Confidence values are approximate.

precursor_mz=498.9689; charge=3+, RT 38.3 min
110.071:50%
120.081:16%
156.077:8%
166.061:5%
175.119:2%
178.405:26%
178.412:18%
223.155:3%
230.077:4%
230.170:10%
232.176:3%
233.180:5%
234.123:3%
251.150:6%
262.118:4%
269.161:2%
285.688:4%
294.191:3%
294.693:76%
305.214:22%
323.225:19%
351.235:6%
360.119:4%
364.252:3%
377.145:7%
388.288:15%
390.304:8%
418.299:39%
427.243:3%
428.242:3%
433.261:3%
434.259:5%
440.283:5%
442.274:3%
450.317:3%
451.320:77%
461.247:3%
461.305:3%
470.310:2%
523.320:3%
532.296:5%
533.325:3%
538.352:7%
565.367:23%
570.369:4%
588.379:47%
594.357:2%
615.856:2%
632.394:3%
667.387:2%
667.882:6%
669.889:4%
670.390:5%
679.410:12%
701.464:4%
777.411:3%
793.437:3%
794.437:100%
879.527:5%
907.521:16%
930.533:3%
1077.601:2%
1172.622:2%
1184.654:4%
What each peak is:
451.320 y1+ +K(tmtpro)
588.379 y2+ +H
294.693 y2++
701.464 y3+ +I
351.235 y3++
930.533 y5+ +ND
1077.601 y6+ +F
418.299 b1+ +(tmtpro)-L
565.367 b2+ +F
679.410 b3+ +N
794.437 b4+ +D
907.521 b5+ +I
570.369 y2-H2O+
777.411 b4-NH3+
390.304 a1+
879.527 a5+
223.155 internal-IH-CO
230.077 internal-ND
234.123 internal-FN-CO
251.150 internal-IH
262.118 internal-FN
377.145 internal-FND
110.071 immonium H
120.081 immonium F
305.214 tag ion
Suggested sequence: (tmtpro)-LFNDIHK(tmtpro)
Confidence: 0.99
Lower-ranked matches: nothing close
Mods: a TMTpro tag on the N-terminus and a TMTpro tag on K7
Precursor error: -0.2 ppm
Explained intensity: 72%
Cleavages seen: 6 of 6
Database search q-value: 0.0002
Species: Homo sapiens
Measured neutral mass: 1493.885 Da
Residues whose order the peaks leave open: none

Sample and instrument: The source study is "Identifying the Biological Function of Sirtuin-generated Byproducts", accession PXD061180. Origin (species): Homo sapiens. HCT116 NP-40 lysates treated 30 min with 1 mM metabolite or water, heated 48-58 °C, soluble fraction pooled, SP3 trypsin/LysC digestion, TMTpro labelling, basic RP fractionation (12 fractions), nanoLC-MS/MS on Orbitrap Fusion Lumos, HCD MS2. Cleaved with trypsin. Fragmentation was carried out by HCD, with Orbitrap Fusion Lumos as the instrument.